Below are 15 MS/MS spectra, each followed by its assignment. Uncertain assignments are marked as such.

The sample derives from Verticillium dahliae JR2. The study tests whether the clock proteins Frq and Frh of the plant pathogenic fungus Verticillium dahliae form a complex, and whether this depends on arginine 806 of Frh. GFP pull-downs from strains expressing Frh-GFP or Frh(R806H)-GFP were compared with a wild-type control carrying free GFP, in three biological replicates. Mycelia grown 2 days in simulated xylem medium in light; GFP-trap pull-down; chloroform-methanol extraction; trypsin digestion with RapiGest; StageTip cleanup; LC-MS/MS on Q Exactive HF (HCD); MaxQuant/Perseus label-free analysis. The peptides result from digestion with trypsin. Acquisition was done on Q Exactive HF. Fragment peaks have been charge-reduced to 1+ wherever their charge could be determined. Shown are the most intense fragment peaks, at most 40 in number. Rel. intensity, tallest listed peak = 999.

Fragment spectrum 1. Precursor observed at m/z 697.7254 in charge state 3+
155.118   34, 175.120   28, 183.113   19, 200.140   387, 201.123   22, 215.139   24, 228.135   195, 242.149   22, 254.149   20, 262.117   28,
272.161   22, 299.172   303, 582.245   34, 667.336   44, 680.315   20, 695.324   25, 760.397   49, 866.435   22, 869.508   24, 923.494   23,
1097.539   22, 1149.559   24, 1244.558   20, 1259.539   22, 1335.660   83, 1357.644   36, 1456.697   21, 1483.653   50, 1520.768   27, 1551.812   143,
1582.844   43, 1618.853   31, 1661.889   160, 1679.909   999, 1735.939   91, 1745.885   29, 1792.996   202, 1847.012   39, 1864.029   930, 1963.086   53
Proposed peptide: [+57.0215]-AVAIPSISAEPERRPDVVK, probability 0.35
Assigned peaks:
mz,ion
1679.909,y_15
1864.029,y_17
200.140,a_2
299.172,b_3
1792.996,y_16
228.135,b_2
1661.889,y_15-H2O
1963.086,y_18
1582.844,y_14
1847.012,y_17-NH3
923.494,b_17++
201.123,internal-SI
272.161,internal-ISA
254.149,internal-ISA-H2O
183.113,internal-SI-H2O

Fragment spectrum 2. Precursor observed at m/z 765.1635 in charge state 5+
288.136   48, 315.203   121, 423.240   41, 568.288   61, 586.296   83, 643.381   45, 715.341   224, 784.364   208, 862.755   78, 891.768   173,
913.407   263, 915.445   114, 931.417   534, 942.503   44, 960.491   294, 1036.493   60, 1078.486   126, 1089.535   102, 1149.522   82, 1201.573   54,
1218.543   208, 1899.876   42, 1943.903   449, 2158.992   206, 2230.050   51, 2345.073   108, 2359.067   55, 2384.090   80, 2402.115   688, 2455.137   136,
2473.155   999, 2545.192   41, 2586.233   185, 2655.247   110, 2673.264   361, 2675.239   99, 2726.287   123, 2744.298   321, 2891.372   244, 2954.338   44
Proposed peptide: HIATYESEFASLAGDASKPYSVYGPEAGELTLNPAK with a calcium ion in place of two protons (+37.947 Da) (unlocalised), probability 0.40
Assigned peaks:
mz,ion
2473.155,y_24
2402.115,y_23
931.417,b_8
1943.903,y_18
2673.264,y_26
2744.298,y_27
913.407,b_8-H2O
2891.372,y_28
715.341,b_6
1218.543,b_11-H2O
784.364,b_7-H2O
2586.233,y_25
891.768,y_26+++
2455.137,y_24-H2O
1078.486,b_9
2726.287,y_27-H2O
315.203,y_3
915.445,y_27+++
2655.247,y_26-H2O
2345.073,y_22
586.296,b_5
1149.522,b_10
2384.090,y_23-H2O
862.755,y_25+++
568.288,b_5-H2O
1036.493,y_19++
1201.573,y_23++
2230.050,y_21
643.381,y_6
423.240,b_4
2545.192,b_24

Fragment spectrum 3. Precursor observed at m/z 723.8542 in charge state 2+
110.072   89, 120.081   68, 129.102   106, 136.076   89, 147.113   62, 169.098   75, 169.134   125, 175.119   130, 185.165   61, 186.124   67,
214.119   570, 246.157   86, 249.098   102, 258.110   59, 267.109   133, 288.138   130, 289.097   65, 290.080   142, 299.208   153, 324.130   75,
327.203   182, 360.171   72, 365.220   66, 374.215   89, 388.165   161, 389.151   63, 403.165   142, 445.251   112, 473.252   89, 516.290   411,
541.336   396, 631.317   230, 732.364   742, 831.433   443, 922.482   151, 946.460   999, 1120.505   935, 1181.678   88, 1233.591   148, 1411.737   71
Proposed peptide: not identified

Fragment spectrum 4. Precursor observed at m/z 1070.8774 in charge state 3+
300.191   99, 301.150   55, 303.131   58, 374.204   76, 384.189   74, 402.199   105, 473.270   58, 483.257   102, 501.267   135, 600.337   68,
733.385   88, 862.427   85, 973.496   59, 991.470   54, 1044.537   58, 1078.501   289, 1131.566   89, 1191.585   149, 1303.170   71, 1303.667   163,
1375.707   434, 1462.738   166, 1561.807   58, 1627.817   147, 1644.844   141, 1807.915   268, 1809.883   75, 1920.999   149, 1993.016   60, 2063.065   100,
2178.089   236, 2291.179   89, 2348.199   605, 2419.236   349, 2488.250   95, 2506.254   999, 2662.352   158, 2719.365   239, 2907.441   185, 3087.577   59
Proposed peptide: no confident match

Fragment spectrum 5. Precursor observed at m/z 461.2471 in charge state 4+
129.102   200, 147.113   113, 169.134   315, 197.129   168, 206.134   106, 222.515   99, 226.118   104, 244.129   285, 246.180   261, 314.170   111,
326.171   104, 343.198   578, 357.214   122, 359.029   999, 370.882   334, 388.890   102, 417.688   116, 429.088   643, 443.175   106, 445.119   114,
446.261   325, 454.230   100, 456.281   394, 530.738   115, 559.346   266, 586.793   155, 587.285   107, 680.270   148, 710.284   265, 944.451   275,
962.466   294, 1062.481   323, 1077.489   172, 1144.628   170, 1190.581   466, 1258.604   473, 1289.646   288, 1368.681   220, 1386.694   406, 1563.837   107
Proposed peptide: KDVIPVIDLLPFGYSK + a calcium ion in place of two protons (+37.947 Da) (site open), probability 0.90
Assigned peaks:
mz,ion
343.198,b_3
1190.581,y_10
1386.694,y_12
456.281,b_4
1289.646,y_11
244.129,b_2
1368.681,y_12-H2O
129.102,y_1-H2O
1077.489,y_9
1144.628,b_10
586.793,y_10-H2O++
530.738,y_9-NH3++
147.113,y_1
587.285,y_10-NH3++
326.171,b_3-NH3
226.118,b_2-H2O
454.230,y_4

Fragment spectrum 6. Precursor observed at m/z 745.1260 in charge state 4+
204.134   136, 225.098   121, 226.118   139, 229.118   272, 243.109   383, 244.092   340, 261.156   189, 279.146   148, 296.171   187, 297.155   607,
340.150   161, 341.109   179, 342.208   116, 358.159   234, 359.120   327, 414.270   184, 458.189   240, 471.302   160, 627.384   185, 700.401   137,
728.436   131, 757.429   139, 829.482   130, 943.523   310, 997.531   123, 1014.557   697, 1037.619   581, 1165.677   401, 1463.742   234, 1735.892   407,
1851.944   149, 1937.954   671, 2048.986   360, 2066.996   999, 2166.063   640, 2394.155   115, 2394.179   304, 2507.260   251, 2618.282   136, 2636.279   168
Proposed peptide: ANGVELDLVESDGSKPTEEH[+57.0215]LTANPLGK, probability 0.25; ANGVELDLVESDGSKPTE[+57.0215]EHLTANPLGK, probability 0.05; ANGVELDLVESDGSKPTEE[+57.0215]HLTANPLGK, probability 0.05
Assigned peaks (best match):
mz,ion
2066.996,y_19
1937.954,y_18
2166.063,y_20
1735.892,y_16
243.109,b_3
2048.986,y_19-H2O
2394.179,y_22
229.118,internal-VE
2507.260,y_23
358.159,internal-ELD
1463.742,y_13
414.270,y_4
2636.279,y_24
340.150,internal-ELD-H2O
700.401,y_7
204.134,y_2
2618.282,y_24-H2O
225.098,b_3-H2O

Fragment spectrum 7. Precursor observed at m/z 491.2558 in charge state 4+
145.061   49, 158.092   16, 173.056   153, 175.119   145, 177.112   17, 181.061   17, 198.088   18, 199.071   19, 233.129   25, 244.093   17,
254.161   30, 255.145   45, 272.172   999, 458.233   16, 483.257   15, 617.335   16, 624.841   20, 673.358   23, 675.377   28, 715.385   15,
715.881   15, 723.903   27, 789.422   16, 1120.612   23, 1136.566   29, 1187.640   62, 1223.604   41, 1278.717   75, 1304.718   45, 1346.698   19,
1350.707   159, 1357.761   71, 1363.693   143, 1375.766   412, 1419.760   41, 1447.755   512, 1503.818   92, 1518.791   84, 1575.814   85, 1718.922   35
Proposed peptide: unknown

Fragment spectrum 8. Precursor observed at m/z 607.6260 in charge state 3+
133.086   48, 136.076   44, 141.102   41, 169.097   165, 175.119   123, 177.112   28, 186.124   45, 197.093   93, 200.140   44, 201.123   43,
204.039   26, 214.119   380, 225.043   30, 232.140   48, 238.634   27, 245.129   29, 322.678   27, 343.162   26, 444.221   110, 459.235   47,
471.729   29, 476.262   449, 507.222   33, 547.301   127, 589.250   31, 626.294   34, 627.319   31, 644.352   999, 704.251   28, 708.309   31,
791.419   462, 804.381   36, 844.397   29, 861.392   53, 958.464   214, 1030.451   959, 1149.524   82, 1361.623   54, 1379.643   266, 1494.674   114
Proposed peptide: VNIDAGPPLDFPAPFGR plus a calcium ion in place of two protons (+37.947 Da), site not determined, probability 0.90
Assigned peaks:
mz,ion
644.352,y_6
1030.451,b_10
791.419,y_7
476.262,y_4
214.119,b_2
1379.643,y_13
169.097,internal-PA
547.301,y_5
175.119,y_1
1494.674,y_14
197.093,b_2-NH3
1361.623,y_13-H2O
861.392,y_16++
232.140,y_2
459.235,y_4-NH3
186.124,a_2
141.102,internal-PA-CO
804.381,y_15++
626.294,y_11++
627.319,y_6-NH3
245.129,internal-FP
238.634,y_4++
322.678,y_6++
343.162,internal-NID

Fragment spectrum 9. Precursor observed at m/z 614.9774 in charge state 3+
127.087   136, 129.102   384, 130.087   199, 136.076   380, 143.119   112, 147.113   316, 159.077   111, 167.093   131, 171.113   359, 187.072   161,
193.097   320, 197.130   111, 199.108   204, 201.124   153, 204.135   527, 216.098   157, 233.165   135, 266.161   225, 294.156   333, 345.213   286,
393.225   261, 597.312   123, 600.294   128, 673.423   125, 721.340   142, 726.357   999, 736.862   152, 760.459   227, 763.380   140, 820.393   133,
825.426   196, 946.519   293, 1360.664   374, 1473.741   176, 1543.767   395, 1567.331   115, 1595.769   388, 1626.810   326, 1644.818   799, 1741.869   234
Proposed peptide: TPTAIYLSGSIPLTADGK with a calcium ion in place of two protons (+37.947 Da); the site is not settled, probability 0.40
Assigned peaks:
mz,ion
1644.818,y_16
204.135,y_2
1543.767,y_15
129.102,y_1-H2O
136.076,imm Y
171.113,a_2
1626.810,y_16-H2O
147.113,y_1
1741.869,y_17
199.108,b_2
130.087,y_1-NH3
763.380,y_15-H2O++

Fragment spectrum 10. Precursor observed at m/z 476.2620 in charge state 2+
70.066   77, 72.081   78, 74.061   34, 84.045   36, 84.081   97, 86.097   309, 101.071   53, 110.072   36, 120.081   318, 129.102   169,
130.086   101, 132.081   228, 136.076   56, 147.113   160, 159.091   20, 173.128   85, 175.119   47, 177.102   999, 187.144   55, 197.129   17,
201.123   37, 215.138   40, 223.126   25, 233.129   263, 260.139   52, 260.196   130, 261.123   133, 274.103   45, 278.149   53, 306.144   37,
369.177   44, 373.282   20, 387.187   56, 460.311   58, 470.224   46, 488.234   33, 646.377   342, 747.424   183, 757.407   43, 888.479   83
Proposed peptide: [+57.0215]-FTGESLIK, probability 0.85
Formula: C43H70N10O14 | Matched intensity: 70% | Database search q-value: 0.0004 | Order not fixed by the main ion series: G3-E4
Assigned peaks:
mz,ion
177.102,a_1
646.377,y_6
120.081,imm F
86.097,imm L/I
747.424,y_7
129.102,y_1-H2O
147.113,y_1
260.196,y_2
130.086,y_1-NH3
84.081,imm K-NH3
173.128,internal-SL-CO
460.311,y_4
387.187,internal-GESL
278.149,a_2
274.103,internal-GES
201.123,internal-SL
306.144,b_2
84.045,imm E-H2O
74.061,imm T
373.282,y_3

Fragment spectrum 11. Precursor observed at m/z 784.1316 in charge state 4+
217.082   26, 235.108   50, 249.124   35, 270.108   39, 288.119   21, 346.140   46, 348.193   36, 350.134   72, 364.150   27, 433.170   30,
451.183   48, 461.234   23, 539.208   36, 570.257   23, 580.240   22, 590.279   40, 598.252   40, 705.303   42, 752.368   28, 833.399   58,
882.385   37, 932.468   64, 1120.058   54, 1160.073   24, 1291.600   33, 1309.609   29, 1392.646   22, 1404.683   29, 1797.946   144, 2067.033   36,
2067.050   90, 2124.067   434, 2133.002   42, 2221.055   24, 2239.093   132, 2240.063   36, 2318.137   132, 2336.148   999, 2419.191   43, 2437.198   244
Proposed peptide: YADTFVTPN[+0.9840]GPGDARPTAQQIVKDEGAEGK, probability 0.40
Assigned peaks:
mz,ion
2336.148,y_23
2124.067,y_21
2437.198,y_24
1797.946,y_17
2239.093,y_22
2318.137,y_23-H2O
2067.050,y_20
350.134,b_3
932.468,y_9
833.399,y_8
1120.058,y_22++
235.108,b_2
451.183,b_4
346.140,internal-DTF-H2O
2419.191,y_24-H2O
705.303,y_7
590.279,y_6
598.252,b_5
270.108,internal-PN[+0.9840]G
348.193,internal-TFV
539.208,internal-PN[+0.9840]GPGD
249.124,internal-TF
433.170,b_4-H2O
364.150,internal-DTF
217.082,internal-DT
1160.073,y_23-NH3++
570.257,a_5
461.234,y_5
580.240,b_5-H2O
288.119,internal-ADT

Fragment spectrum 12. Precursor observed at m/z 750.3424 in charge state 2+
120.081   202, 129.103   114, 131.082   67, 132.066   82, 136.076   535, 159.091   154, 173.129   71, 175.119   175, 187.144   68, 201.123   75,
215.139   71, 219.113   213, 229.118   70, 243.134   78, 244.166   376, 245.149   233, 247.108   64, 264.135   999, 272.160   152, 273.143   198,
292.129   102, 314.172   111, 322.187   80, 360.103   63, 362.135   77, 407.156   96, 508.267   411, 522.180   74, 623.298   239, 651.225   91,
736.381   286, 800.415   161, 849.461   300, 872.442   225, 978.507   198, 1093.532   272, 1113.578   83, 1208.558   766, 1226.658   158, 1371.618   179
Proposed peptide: [+57.0215]-AYDDELIDWFR, probability 0.85
Formula: C69H94N16O22 | Matched intensity: 69% | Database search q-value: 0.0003 | Order not fixed by the main ion series: none
Assigned peaks:
mz,ion
264.135,a_2
1208.558,y_9
136.076,imm Y
508.267,y_3
849.461,y_6
736.381,y_5
1093.532,y_8
623.298,y_4
120.081,imm F
978.507,y_7
1371.618,y_10
175.119,y_1
159.091,imm W
292.129,b_2
407.156,b_3
651.225,b_5
322.187,y_2
243.134,internal-EL
201.123,internal-ID-CO
522.180,b_4
215.139,internal-EL-CO
229.118,internal-ID
360.103,internal-DDE

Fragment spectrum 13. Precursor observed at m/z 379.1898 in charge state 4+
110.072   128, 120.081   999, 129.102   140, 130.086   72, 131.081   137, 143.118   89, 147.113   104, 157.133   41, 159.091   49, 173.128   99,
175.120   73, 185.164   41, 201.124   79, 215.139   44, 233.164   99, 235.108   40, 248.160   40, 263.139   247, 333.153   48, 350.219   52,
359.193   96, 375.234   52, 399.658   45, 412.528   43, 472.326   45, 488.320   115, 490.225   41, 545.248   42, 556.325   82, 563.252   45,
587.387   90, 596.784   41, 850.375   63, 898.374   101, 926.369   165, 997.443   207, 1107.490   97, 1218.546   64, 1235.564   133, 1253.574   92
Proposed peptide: FLEQQNQVLQTK with a potassium ion in place of a proton (+37.956 Da) (unlocalised), probability 0.40
Assigned peaks:
mz,ion
120.081,imm F
926.369,b_7
129.102,y_1-H2O
1235.564,y_10-H2O
147.113,y_1
233.164,a_2
359.193,y_3-NH3
1253.574,y_10
130.086,y_1-NH3
248.160,y_2

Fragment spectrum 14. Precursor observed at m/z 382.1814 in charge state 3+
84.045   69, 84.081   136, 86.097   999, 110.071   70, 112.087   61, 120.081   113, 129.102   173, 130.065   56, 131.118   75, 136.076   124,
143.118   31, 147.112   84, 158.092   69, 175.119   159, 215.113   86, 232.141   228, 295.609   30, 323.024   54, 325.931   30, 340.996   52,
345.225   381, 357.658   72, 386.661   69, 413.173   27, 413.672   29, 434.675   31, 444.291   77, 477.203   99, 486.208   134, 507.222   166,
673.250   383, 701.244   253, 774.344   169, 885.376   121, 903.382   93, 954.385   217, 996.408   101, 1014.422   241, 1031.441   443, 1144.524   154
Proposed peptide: LQEYEVIGR plus a calcium ion in place of two protons (+37.947 Da), site not determined, probability 0.90
Assigned peaks:
mz,ion
86.097,imm L/I
1031.441,y_8
673.250,a_5
345.225,y_3
701.244,b_5
1014.422,y_8-NH3
232.141,y_2
774.344,y_6
507.222,y_8-H2O++
175.119,y_1
1144.524,precursor
136.076,imm Y
885.376,y_7-H2O
903.382,y_7
215.113,y_2-NH3
444.291,y_4
158.092,y_1-NH3
84.045,imm E-H2O
112.087,imm R-NH3

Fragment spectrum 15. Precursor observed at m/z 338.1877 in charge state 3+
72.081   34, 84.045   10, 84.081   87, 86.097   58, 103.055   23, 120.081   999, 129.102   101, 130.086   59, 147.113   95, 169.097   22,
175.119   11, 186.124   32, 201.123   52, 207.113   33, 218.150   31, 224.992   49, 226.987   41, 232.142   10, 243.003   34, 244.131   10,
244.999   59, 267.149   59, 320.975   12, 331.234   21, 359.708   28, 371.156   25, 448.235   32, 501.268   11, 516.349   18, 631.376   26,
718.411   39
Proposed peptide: FFSDK[+57.0215]IAK, probability 0.75
Assigned peaks:
mz,ion
120.081,imm F
129.102,y_1-H2O
147.113,y_1
84.081,imm K-NH3
267.149,a_2
130.086,y_1-NH3
86.097,imm L/I
201.123,y_2-NH3
718.411,y_6
218.150,y_2
359.708,y_6++
631.376,y_5
331.234,y_3
516.349,y_4
501.268,internal-SDK[+57.0215]I